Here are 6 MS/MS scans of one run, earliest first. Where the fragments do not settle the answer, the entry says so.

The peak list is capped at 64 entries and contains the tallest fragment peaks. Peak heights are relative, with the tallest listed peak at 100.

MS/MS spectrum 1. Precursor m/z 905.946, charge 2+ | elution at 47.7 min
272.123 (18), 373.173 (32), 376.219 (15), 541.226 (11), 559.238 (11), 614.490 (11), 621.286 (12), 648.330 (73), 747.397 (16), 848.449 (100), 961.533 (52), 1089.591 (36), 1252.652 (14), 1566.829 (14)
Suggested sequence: [Formyl]-KDTGEYQLTVSNAAGTK
Confidence: uncertain
Also possible: K[Formyl]DTGEYQLTVSNAAGTK, outside chance
Too few site-determining ions to place the modification firmly.
Protein: Titin (Ttn, A2ASS6) | Precursor neutral mass: 1809.877 Da
Annotated peaks (first sequence): 272.123 [b2+] | 373.173 [b3+] | 376.219 [y4+] | 541.226 [b5-H2O+] | 559.238 [b5+] | 648.330 [y7+] | 747.397 [y8+] | 848.449 [y9+] | 961.533 [y10+] | 1089.591 [y11+] | 1252.652 [y12+]

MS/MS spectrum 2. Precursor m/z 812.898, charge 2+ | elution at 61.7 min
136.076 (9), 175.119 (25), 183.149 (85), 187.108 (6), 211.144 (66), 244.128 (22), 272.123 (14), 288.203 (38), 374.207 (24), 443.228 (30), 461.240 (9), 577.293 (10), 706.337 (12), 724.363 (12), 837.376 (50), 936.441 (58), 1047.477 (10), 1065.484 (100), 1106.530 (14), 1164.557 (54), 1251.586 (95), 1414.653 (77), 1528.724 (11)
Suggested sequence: PLYSVEVMETETAR
Confidence: secure
Also possible: none close
Mods: none | Formula: C70H113N17O25S | Protein: Titin (Ttn, A2ASS6) | Precursor neutral mass: 1623.781 Da
Annotated peaks: 136.076 [immonium Y] | 175.119 [y1+] | 183.149 [a2+] | 187.108 [int SV] | 211.144 [b2+] | 374.207 [b3+] | 443.228 [b4-H2O+] | 461.240 [b4+] | 577.293 [y5+] | 706.337 [y6+] | 837.376 [y7+] | 936.441 [y8+] | 1047.477 [y9-H2O+] | 1065.484 [y9+] | 1164.557 [y10+] | 1251.586 [y11+] | 1414.653 [y12+]

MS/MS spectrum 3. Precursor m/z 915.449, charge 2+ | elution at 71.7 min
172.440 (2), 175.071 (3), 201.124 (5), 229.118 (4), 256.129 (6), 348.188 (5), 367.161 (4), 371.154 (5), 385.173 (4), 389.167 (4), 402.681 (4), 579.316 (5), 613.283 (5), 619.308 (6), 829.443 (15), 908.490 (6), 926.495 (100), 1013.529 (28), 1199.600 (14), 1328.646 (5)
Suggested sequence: SSVDLEWSPPLK[Formyl]DGGSK
Confidence: probable
Also possible: none close
Mods: formylation on K12 | Formula: C80H124N20O29 | Protein: Titin (Ttn, A2ASS6) | Precursor neutral mass: 1828.883 Da
Annotated peaks: 175.071 [b2+] | 201.124 [int DL-CO] | 229.118 [int DL] | 256.129 [b3-H2O+] | 348.188 [y4+] | 371.154 [b4-H2O+] | 389.167 [b4+] | 579.316 [int PPLK[Formyl]D] | 613.283 [b6-H2O+] | 619.308 [y6+] | 829.443 [y8+] | 908.490 [y9-H2O+] | 926.495 [y9+] | 1013.529 [y10+] | 1199.600 [y11+] | 1328.646 [y12+]

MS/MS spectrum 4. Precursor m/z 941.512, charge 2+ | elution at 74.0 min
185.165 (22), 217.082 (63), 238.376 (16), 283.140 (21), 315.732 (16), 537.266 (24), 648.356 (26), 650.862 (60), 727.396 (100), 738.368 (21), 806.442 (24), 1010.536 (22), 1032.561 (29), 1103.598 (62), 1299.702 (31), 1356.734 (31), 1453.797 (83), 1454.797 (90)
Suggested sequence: VLDTPGPVADLK[Formyl]VSDVTK
Confidence: uncertain
Also possible: none close
Precursor neutral mass: 1881.009 Da
Annotated peaks: 185.165 [a2+] | 217.082 [int DT] | 537.266 [int PGPVAD] | 648.356 [y6+] | 727.396 [y14++] | 1032.561 [y9+] | 1103.598 [y10+] | 1299.702 [y12+] | 1356.734 [y13+] | 1453.797 [y14+] | 1454.797 [y14+ iso1]

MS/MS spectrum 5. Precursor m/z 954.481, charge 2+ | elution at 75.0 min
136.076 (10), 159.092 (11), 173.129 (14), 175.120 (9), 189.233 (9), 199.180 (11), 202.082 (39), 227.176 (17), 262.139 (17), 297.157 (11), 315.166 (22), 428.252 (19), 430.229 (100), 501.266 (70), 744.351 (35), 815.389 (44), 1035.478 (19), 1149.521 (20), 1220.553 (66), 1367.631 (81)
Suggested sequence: no reliable match
Precursor neutral mass: 1906.947 Da

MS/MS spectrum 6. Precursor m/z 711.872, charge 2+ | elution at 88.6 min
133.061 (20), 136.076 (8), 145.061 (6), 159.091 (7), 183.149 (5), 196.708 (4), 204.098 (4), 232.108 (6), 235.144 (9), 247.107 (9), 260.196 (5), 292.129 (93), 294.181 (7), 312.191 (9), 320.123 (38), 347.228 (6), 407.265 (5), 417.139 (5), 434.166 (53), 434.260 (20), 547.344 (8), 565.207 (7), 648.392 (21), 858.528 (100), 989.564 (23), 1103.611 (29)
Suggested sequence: [Carbamidomethyl]-DFNMPLTISSLK
Confidence: favoured
Also possible: D[Carbamidomethyl]FNMPLTISSLK, outside chance
Too few site-determining ions to place the modification firmly.
Precursor neutral mass: 1421.729 Da
Annotated peaks (first sequence): 145.061 [a1+] | 260.196 [y2+] | 292.129 [a2+] | 294.181 [int PLT-H2O] | 312.191 [int PLT] | 320.123 [b2+] | 347.228 [y3+] | 417.139 [b3-NH3+] | 434.166 [b3+] | 434.260 [y4+] | 547.344 [y5+] | 565.207 [b4+] | 648.392 [y6+] | 858.528 [y8+] | 989.564 [y9+] | 1103.611 [y10+]

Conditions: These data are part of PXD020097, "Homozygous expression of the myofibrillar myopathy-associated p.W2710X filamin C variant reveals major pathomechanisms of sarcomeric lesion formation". Sample organism: Mus musculus. Sample conditions: material: soleus muscle fiber sarcoplasm, laser-microdissected; extract: tryptic digest. Proteolysis was carried out with trypsin. These spectra were measured on Q Exactive.